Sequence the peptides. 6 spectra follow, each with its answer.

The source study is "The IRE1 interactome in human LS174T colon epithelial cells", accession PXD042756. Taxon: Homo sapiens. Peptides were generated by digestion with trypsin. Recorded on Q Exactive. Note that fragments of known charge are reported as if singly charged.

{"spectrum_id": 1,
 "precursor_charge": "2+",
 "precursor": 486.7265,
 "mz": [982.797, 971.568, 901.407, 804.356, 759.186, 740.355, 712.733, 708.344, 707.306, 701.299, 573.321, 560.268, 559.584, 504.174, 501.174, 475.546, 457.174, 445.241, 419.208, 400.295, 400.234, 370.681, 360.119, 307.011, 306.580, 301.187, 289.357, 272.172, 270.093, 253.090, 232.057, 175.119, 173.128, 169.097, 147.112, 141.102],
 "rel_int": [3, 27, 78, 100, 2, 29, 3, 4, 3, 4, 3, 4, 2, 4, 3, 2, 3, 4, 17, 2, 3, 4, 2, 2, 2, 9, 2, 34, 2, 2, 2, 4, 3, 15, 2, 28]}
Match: APPM(ox)DGSPGK (prob. 99%)
Assigned peaks: y1+ 147.112 | y3+ 301.187 | y5+ 445.241 | y6+ 560.268 | y7+ 707.306 | y8+ 804.356 | y9+ 901.407 | b2+ 169.097 | y8-CH4SO+ 740.355 | a2+ 141.102 | int PPM(ox)D 457.174 | int PM(ox)DGS 504.174

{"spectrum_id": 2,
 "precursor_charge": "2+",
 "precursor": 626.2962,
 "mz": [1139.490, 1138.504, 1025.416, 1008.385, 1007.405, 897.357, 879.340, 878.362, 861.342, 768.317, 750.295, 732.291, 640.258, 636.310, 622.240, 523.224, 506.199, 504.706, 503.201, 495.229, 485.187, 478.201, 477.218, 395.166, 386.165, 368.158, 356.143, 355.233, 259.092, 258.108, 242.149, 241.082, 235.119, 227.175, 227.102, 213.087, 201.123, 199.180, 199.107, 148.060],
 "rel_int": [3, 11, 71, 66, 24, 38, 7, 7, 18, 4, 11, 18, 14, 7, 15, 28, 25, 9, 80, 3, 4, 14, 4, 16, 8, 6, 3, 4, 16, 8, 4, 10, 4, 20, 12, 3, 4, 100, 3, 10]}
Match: LIQEQHPEEE (prob. 99%)
Assigned peaks: y1+ 148.060 | y4+ 503.201 | y5+ 640.258 | y6+ 768.317 | y7+ 897.357 | y8+ 1025.416 | y9+ 1138.504 | b2+ 227.175 | b3+ 355.233 | y2-H2O+ 259.092 | y4-H2O+ 485.187 | y7-H2O+ 879.340 | y8-H2O+ 1007.405 | y8-NH3+ 1008.385 | a2+ 199.180 | int PE-CO 199.107 | int PE 227.102 | int HP 235.119 | int IQ 242.149 | int QE 258.108 | int PEE 356.143 | int QEQ-H2O 368.158 | int QEQ 386.165 | int EQH 395.166 | int QEQH 523.224

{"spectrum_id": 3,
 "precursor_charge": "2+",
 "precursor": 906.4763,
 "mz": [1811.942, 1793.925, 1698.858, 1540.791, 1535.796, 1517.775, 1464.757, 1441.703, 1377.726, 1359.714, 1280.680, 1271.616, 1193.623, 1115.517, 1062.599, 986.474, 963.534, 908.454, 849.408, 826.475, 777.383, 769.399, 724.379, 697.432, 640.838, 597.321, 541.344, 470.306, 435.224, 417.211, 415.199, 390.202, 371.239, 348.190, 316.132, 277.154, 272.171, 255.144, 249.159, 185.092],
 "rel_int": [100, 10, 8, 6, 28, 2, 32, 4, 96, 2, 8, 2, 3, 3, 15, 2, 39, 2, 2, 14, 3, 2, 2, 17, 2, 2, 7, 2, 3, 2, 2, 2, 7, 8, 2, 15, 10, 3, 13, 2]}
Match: LYASPSMVHEGVAVVPR (prob. 99%)
Assigned peaks: y2+ 272.171 | y3+ 371.239 | y4+ 470.306 | y5+ 541.344 | y7+ 697.432 | y8+ 826.475 | y9+ 963.534 | y10+ 1062.599 | y11++ 597.321 | y12+ 1280.680 | y12++ 640.838 | y13+ 1377.726 | y14+ 1464.757 | y15+ 1535.796 | y16+ 1698.858 | b2+ 277.154 | b3+ 348.190 | b4+ 435.224 | b8+ 849.408 | b9+ 986.474 | b10+ 1115.517 | b12+ 1271.616 | b14+ 1441.703 | b15+ 1540.791 | y2-NH3+ 255.144 | y13-H2O+ 1359.714 | y15-H2O+ 1517.775 | b4-H2O+ 417.211 | a2+ 249.159 | p+ 1811.942 | int SP 185.092 | int PSM 316.132 | int PSMV 415.199

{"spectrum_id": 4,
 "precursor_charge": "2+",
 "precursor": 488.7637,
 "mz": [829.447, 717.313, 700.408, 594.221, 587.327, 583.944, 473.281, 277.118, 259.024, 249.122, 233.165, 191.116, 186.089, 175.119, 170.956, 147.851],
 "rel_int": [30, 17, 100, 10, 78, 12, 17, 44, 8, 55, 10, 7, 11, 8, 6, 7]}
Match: FELNGQLR (prob. 99%)
Assigned peaks: y1+ 175.119 | y4+ 473.281 | y5+ 587.327 | y6+ 700.408 | y7+ 829.447 | b2+ 277.118 | a2+ 249.122

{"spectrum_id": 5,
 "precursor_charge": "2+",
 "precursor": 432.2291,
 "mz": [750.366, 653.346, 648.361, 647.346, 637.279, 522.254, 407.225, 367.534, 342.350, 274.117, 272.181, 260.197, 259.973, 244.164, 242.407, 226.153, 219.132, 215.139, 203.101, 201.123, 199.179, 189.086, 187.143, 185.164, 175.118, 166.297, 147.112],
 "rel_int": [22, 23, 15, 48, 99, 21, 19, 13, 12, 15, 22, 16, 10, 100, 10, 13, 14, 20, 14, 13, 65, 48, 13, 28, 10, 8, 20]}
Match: LLDDYPK (prob. 99%)
Assigned peaks: y1+ 147.112 | y2+ 244.164 | y3+ 407.225 | y4+ 522.254 | y5+ 637.279 | y6+ 750.366 | y2-H2O+ 226.153 | a2+ 199.179

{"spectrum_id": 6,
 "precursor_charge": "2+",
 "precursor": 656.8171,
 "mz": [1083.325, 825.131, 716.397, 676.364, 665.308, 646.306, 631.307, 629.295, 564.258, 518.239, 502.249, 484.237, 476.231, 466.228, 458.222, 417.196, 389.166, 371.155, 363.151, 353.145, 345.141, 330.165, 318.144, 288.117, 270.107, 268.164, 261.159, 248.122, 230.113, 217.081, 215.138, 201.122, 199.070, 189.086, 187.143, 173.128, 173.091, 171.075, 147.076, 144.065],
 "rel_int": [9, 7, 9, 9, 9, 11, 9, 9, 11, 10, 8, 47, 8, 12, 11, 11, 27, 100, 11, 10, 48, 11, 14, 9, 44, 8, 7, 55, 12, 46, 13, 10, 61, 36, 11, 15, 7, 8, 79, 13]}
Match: DTATLFSTLDTQ (prob. 99%)
Assigned peaks: y1+ 147.076 | y2+ 248.122 | y3+ 363.151 | y4+ 476.231 | b2+ 217.081 | b3+ 288.117 | b4+ 389.166 | b5+ 502.249 | y2-H2O+ 230.113 | y3-H2O+ 345.141 | y4-H2O+ 458.222 | y6-H2O+ 646.306 | b2-H2O+ 199.070 | b3-H2O+ 270.107 | b4-H2O+ 371.155 | b5-H2O+ 484.237 | b6-H2O+ 631.307 | a2+ 189.086 | int TA 173.091 | int TL-CO 187.143 | int TL 215.138 | int LF 261.159 | int TLD 330.165 | int STLD 417.196